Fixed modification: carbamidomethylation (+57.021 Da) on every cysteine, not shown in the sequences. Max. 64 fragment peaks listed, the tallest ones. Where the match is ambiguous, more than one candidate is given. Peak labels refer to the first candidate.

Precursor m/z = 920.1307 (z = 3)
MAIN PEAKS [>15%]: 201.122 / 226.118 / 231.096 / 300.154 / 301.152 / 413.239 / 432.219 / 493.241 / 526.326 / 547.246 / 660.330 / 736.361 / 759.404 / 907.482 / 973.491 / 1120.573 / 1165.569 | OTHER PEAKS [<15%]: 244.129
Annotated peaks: y4 (432.219), y5 (547.246), y6 (660.330), y7 (759.404), y9 (973.491), y10 (1120.573), b2 (201.122), y3-NH3 (301.152), int. VGS-H2O (226.118), int. VGS (244.129), int. AEV (300.154)
Best match: TVWGNPAEVGSVVGGEVFDVVLDNNGK
Chance of being right: 85%
Mods: none
Formula: C122H188N32O41
Calculated monoisotopic mass: 2757.3610 Da
Precursor mass error: +3.4 ppm
Matched intensity: 69%
Bonds covered: 7 of 26
Measured neutral mass: 2757.370 Da
Residues the ladder does not order: T1-V2, W3-V17, D19-V20, N24-K27

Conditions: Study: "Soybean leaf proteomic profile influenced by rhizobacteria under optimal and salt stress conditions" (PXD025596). Sample organism: Glycine max. Experimental condition: material: leaf; setting: growth chamber, vermiculite; time: 28 days after planting. Enzyme: trypsin. The peptides were measured on Q Exactive HF.